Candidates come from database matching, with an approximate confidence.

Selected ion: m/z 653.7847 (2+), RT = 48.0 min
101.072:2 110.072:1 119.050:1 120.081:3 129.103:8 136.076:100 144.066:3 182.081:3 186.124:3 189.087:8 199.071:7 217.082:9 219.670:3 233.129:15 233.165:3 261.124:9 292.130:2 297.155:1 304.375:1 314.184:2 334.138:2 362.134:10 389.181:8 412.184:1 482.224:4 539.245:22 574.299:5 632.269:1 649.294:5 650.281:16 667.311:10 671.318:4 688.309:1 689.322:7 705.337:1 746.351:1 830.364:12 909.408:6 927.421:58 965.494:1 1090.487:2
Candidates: {"DTYPYQGKDGY": "99%"}
PTMs: none
Calculated mass: 1305.5513 Da
Precursor mass error: +2.7 ppm
Bond coverage: 7 of 10
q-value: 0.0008
Protein match: Pro-cathepsin H (CTSH, P09668)
Protein positions: 203-213
Taxon: Homo sapiens
Observed mass: 1305.555 Da
Fragment ions:
  136.076 imm. Y
  927.421 y8+
  539.245 y5+
  650.281 y6-NH3+
  830.364 y7+
  667.311 y6+
  362.134 b3-H2O+
  261.124 y5-H2O++
  217.082 b2+
  389.181 internal PYQ
  189.087 a2+
  199.071 b2-H2O+
  689.322 internal PYQGKD
  909.408 y8-H2O+
  574.299 internal PYQGK
  649.294 y6-H2O+
  482.224 y4+
  182.081 y1+
  186.124 internal GK
  292.130 internal YQ
  101.072 imm. Q
  1090.487 y9+
  314.184 internal QGK

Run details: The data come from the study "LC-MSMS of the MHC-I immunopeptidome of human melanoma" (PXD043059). The sample is from Homo sapiens. Recorded for this sample: extract: MHC class I immunoprecipitated peptides. The spectra come from peptides that were not subjected to protease digestion. Instrument for these spectra: orbitrap.